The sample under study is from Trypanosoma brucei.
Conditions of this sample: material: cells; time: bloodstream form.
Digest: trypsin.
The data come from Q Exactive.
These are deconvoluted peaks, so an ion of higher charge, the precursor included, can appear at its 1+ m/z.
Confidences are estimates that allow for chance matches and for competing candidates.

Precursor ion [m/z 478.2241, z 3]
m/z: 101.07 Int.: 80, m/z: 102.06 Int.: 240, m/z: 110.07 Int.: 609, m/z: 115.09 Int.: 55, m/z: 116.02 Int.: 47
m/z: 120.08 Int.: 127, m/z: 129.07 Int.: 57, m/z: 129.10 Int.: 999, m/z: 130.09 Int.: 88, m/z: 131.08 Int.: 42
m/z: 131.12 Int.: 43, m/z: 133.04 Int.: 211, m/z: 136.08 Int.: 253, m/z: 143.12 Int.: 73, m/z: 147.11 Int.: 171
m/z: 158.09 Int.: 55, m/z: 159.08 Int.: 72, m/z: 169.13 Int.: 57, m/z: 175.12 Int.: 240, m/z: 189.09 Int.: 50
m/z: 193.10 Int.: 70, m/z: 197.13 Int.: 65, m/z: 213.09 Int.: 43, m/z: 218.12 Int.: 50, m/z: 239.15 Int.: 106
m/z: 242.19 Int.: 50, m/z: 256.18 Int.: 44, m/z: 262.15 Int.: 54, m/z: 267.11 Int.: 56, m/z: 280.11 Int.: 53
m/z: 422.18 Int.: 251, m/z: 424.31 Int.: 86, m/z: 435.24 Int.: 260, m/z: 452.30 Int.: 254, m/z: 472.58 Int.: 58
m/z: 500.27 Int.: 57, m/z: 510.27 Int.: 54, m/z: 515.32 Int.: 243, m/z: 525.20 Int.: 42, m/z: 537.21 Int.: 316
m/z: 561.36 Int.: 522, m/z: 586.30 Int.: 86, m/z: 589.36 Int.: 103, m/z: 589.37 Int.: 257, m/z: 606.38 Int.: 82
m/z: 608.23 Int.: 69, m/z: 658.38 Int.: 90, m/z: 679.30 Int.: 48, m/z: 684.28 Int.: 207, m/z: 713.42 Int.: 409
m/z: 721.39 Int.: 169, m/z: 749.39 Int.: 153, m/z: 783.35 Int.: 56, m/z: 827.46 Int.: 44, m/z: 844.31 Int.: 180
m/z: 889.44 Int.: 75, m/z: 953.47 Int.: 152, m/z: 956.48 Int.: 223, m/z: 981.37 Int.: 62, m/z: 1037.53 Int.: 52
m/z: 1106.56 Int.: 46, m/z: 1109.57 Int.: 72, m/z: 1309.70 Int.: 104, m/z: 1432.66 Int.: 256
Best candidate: VRPVHC(cam)FN(deam)C(cam)SR
Assignment confidence: 99%
Modified residues: carbamidomethylation on C6, deamidation on N8 and carbamidomethylation on C9
Intensity explained: 43%
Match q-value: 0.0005
From protein: 40S ribosomal protein S26 (Tb11.01.0355, Q384J9)
Protein positions: 20-30
Order taken from the database: V1-R2, P3-V4
Fragment assignments: 110.07 imm H, 561.36 a5, 537.21 y4, 1432.66 parent, 452.30 b4, 422.18 y3, 175.12 y1, 133.04 imm C(cam), 684.28 y5, 844.31 y6, 721.39 a6, 749.39 b6, 120.08 imm F, 239.15 b2-NH3, 589.36 b5, 424.31 a4, 981.37 y7, 158.09 y1-NH3, 262.15 y2, 256.18 b2